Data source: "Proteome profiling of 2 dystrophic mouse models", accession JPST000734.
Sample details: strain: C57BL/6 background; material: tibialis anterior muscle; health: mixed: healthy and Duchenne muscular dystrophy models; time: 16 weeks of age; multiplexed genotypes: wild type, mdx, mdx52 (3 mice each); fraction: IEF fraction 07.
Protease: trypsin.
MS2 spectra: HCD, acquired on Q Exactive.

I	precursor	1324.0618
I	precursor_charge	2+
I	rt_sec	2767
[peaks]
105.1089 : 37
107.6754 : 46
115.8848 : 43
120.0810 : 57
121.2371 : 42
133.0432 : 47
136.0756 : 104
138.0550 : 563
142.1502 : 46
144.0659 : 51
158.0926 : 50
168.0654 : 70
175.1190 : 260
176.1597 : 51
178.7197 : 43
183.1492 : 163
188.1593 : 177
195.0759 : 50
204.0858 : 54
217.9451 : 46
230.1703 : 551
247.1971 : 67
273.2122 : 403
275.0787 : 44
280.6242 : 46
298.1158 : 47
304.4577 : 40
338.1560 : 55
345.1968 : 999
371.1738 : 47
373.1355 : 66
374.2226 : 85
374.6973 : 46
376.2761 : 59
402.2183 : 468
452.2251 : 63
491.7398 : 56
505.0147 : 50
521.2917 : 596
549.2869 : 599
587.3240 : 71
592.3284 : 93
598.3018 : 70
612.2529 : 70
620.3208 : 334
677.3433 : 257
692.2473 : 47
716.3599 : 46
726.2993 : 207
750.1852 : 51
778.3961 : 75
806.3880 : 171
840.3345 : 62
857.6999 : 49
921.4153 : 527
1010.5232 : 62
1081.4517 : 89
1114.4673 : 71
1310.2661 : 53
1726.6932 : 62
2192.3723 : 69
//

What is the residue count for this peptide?
20 residues.

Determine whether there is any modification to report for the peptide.
Yes, as follows: a TMT 6/10/11-plex tag on the N-terminus, carbamidomethylation on C8, carbamidomethylation on C13 and carbamidomethylation on C17.

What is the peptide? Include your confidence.
[TMT6plex]-DGFAGEDC[Carbamidomethyl]NEPLC[Carbamidomethyl]LNNC[Carbamidomethyl]YNR (prob. 99%)

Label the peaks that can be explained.
345.1968 b1, 549.2869 b3, 521.2917 a3, 230.1703 whole tag, 921.4153 b7, 402.2183 b2, 620.3208 b4, 175.1190 y1, 677.3433 b5, 726.2993 y5, 806.3880 b6, 136.0756 Imm-Y, 592.3284 a4, 1081.4517 b8, 374.2226 a2, 778.3961 a6, 598.3018 int(PLC[Carbamidomethyl]LN), 612.2529 y4, 373.1355 int(AGED), 452.2251 y3, 840.3345 y6, 1726.6932 y13, 120.0810 Imm-F, 158.0926 y1-NH3, 371.1738 int(PLC[Carbamidomethyl]), 133.0432 Imm-C(cam), 275.0787 int(C[Carbamidomethyl]N)

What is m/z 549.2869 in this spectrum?
The peak at m/z 549.2869 is b3: the first 3 residues (DGF), charge 1+.